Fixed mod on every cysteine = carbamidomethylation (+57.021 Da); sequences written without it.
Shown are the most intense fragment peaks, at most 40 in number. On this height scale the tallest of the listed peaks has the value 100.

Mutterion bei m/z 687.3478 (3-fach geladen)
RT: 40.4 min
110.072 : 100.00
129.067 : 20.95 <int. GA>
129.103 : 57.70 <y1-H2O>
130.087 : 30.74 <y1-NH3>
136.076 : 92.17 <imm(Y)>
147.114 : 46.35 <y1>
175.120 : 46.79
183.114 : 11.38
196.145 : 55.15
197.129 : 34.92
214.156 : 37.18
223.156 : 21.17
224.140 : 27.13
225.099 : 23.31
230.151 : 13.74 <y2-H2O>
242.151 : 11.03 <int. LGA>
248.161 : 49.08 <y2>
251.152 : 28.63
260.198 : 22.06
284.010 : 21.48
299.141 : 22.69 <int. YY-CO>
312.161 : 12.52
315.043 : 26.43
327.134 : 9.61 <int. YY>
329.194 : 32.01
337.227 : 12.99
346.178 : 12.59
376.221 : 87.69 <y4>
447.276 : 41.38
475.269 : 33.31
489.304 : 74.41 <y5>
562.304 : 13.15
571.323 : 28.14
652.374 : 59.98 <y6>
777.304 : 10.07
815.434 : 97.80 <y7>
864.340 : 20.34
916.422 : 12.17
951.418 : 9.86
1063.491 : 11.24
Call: (+43.01)-DTKGKENRLCYYLGATK [90%]
Modified residues: carbamylation on the N-terminus
Chemical formula: C88H142N26O29S
Calculated mass: 2059.0157 Da
Precursor mass error: +2.9 ppm
Share of listed intensity explained: 49%
Cleavages seen: 6 of 16
Organism: Homo sapiens
Neutral mass: 2059.022 Da
Residues whose order the peaks leave open: D1-C10, G14-A15

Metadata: organism=Homo sapiens. MS2 fragmentation method: HCD.